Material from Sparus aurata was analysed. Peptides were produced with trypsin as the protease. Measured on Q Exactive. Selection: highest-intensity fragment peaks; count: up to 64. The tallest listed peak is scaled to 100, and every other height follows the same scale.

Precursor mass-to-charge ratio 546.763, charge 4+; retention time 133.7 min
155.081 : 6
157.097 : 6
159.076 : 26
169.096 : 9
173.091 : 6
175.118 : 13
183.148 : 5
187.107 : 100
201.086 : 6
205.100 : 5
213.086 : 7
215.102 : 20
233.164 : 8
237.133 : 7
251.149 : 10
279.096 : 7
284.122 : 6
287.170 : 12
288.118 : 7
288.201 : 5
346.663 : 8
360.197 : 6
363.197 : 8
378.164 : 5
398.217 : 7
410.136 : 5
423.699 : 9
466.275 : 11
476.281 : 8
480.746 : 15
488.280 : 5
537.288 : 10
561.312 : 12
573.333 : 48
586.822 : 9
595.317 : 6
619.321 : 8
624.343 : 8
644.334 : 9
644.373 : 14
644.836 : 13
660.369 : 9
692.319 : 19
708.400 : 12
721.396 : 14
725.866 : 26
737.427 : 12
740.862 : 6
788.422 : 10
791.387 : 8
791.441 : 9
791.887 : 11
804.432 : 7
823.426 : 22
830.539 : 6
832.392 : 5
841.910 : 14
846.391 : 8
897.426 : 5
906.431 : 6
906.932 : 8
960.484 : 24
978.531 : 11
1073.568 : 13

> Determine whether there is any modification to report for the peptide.
No.

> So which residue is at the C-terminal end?
Lysine, symbol K.

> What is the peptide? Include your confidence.
1) DVSAETMYDVLHDIEYRK	near certain, 99%

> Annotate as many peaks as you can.
466.275: y3 | 595.317: y4 | 708.400: y5 | 823.426: y6 | 960.484: y7 | 480.746: y7++ | 1073.568: y8 | 537.288: y8++ | 586.822: y9++ | 644.334: y10++ | 725.866: y11++ | 791.387: y12++ | 841.910: y13++ | 906.431: y14++ | 215.102: b2 | 897.426: y14-H2O++ | 284.122: b3-H2O | 187.107: a2 | 159.076: SA internal | 173.091: AE-CO internal | 201.086: AE internal | 251.149: LH internal | 279.096: YD internal | 288.118: SAE internal | 378.164: YDV internal | 410.136: MYD internal | 644.836: y10++ isotope | 791.887: y12++ isotope | 906.932: y14++ isotope

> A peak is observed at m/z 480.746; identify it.
m/z 480.746 = y7++; the last 7 residues (HDIEYRK), charge 2+.

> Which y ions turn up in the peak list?
y3, y4, y5, y6, y7, y8, y9, y10, y11, y12, y13 and y14.